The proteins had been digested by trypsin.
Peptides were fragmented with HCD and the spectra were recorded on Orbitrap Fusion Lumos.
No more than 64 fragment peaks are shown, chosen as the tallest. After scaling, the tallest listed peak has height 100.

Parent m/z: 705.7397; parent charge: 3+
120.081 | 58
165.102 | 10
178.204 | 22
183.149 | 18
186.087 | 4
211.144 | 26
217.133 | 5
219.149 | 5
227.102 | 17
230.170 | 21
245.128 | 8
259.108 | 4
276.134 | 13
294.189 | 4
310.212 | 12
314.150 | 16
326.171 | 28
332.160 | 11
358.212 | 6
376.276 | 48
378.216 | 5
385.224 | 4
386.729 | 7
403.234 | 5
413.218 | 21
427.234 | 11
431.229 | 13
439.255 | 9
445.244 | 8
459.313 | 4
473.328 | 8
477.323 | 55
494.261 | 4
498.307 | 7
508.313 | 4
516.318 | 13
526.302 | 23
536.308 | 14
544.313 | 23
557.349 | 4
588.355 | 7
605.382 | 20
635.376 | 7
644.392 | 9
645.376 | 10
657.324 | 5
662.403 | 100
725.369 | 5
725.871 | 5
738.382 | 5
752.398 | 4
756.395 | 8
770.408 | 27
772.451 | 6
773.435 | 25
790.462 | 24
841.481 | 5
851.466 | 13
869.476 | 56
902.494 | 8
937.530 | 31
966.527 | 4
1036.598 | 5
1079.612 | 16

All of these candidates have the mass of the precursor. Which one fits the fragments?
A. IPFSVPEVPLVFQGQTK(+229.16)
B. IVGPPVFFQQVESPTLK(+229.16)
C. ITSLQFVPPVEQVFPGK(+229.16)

Option: A; peptide: IPFSVPEVPLVFQGQTK(+229.16). The b and y ion matches total 15 for A, 1 for B and 1 for C.

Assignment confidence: almost certain, 99%
What each peak is:
662.403 → y4
120.081 → immonium F
869.476 → b8
477.323 → y2
376.276 → y1
937.530 → y6
326.171 → int(VPE)
770.408 → b7
211.144 → b2
773.435 → y5-NH3
790.462 → y5
526.302 → b5-H2O
544.313 → b5
230.170 → tag ion
605.382 → y3
183.149 → a2
227.102 → int(PE)
1079.612 → b10
314.150 → int(PFS-H2O)
536.308 → int(PEVPL)
851.466 → b8-H2O
276.134 → int(FQ)
431.229 → int(PFSV)
516.318 → a5
310.212 → int(VPL)
332.160 → int(PFS)
427.234 → b4-H2O
645.376 → y4-NH3
439.255 → int(EVPL)
644.392 → y4-H2O
445.244 → b4
245.128 → int(PF)
635.376 → int(PEVPLV)
588.355 → y3-NH3
386.729 → y5-H2O^2
772.451 → y5-H2O
358.212 → b3
841.481 → a8
657.324 → int(PFSVPE)
217.133 → int(PF-CO)
1036.598 → y7
459.313 → y2-H2O
294.189 → y3-H2O^2
186.087 → int(QG)
966.527 → b9
752.398 → b7-H2O